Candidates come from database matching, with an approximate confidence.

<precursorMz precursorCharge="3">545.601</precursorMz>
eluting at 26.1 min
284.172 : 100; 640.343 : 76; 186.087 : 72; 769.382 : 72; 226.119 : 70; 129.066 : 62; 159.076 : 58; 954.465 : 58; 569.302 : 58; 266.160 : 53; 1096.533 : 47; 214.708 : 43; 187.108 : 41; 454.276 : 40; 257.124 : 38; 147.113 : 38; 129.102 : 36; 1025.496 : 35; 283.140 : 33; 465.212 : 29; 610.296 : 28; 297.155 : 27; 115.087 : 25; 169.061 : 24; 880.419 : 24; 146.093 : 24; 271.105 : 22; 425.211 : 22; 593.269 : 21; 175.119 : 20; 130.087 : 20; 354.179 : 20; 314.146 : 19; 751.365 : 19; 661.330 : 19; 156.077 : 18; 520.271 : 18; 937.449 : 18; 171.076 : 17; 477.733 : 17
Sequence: AGQGPQAAGQEADAVHK, probability 99%
Mods: none | Elemental formula: C67H107N23O25 | Cleavages seen: 12 of 16 | Protein: Nephrocystin-4 (Nphp4, P59240) | Order taken from the database: A1-G2, P5-Q6, G9-Q10, A14-V15
Fragment assignments:
284.172 : 100 "y2"; 640.343 : 76 "y6"; 186.087 : 72 "internal-GQ"; 769.382 : 72 "y7"; 226.119 : 70 "internal-PQ"; 129.066 : 62 "b2"; 159.076 : 58 "none"; 954.465 : 58 "y9"; 569.302 : 58 "y5"; 266.160 : 53 "y2-H2O"; 1096.533 : 47 "y11"; 214.708 : 43 "none"; 187.108 : 41 "none"; 454.276 : 40 "y4"; 257.124 : 38 "b3"; 147.113 : 38 "y1"; 129.102 : 36 "y1-H2O"; 1025.496 : 35 "y10"; 283.140 : 33 "internal-QGP"; 465.212 : 29 "none"; 610.296 : 28 "b7"; 297.155 : 27 "internal-PQA"; 115.087 : 25 "none"; 169.061 : 24 "none"; 880.419 : 24 "y8-NH3"; 146.093 : 24 "none"; 271.105 : 22 "none"; 425.211 : 22 "internal-PQAAG"; 593.269 : 21 "b7-NH3"; 175.119 : 20 "none"; 130.087 : 20 "y1-NH3"; 354.179 : 20 "internal-GPQA"; 314.146 : 19 "b4"; 751.365 : 19 "y7-H2O"; 661.330 : 19 "y13²⁺"; 156.077 : 18 "none"; 520.271 : 18 "none"; 937.449 : 18 "y9-NH3"; 171.076 : 17 "none"; 477.733 : 17 "y9²⁺"

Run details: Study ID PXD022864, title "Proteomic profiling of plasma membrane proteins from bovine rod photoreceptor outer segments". Species in the dataset: Bos taurus and Mus musculus. The sample: material: retina serial section; section number: 2. Digestion: trypsin. Spectra from Q Exactive HF, fragmentation method HCD.